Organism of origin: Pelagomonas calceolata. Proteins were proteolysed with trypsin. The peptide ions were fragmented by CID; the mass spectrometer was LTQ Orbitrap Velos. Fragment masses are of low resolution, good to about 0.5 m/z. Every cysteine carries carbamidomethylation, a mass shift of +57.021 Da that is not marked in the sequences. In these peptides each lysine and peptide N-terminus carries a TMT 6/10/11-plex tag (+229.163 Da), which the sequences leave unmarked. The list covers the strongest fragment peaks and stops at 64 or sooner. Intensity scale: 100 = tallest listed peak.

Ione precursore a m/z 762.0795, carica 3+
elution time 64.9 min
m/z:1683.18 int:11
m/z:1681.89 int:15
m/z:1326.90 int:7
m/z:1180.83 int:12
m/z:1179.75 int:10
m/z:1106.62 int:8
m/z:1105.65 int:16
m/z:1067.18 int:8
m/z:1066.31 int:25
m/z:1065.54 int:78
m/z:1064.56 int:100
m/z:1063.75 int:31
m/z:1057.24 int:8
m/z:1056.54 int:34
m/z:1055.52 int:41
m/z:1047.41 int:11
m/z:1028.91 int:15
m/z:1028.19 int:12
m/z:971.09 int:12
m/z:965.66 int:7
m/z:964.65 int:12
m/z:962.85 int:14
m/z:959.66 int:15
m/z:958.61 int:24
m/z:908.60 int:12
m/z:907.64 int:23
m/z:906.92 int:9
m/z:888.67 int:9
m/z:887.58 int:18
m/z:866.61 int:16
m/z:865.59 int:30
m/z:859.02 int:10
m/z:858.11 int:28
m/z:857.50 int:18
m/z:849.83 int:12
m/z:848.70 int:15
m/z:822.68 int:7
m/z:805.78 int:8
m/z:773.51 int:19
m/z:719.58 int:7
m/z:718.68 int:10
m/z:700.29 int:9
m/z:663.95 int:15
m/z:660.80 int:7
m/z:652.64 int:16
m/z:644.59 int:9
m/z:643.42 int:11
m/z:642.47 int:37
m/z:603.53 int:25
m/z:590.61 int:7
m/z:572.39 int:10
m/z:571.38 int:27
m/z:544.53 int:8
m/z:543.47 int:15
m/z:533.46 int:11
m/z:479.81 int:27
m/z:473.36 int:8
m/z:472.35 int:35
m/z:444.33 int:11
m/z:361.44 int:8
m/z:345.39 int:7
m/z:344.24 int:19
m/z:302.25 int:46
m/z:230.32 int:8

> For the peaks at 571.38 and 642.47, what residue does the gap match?
It works out to 71.09, which fits alanine (A) (residue mass 71.04).

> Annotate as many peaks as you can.
y3 603.53 | y3++ 302.25 | y5 865.59 | y6 964.65 | y7++ 533.46 | y8 1179.75 | y8++ 590.61 | y9 1326.90 | y9++ 663.95 | y13++ 857.50 | y14++ 906.92 | y15++ 971.09 | b1 344.24 | b2 472.35 | b3 571.38 | b4 642.47 | b5 773.51 | b6 887.58 | b7 958.61 | b7++ 479.81 | b8 1105.65 | b10++ 660.80 | b13 1681.89 | b15++ 1055.52 | a2 444.33 | a3 543.47 | b2 13C 473.36 | b3 13C 572.39 | b4 13C 643.42 | y5 13C 866.61 | b6 13C 888.67 | b7 13C 959.66 | y6 13C 965.66 | b8 13C 1106.62

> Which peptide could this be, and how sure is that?
1. NQVAMNAFNTVFDAKR - 99%

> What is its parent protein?
Heat shock protein 70 (PECAL_2P07290, A0A8J2SH46), residues 59 to 74; it is shared, with other genes numbering 2.

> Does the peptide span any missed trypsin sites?
The sequence shows 1: after K15.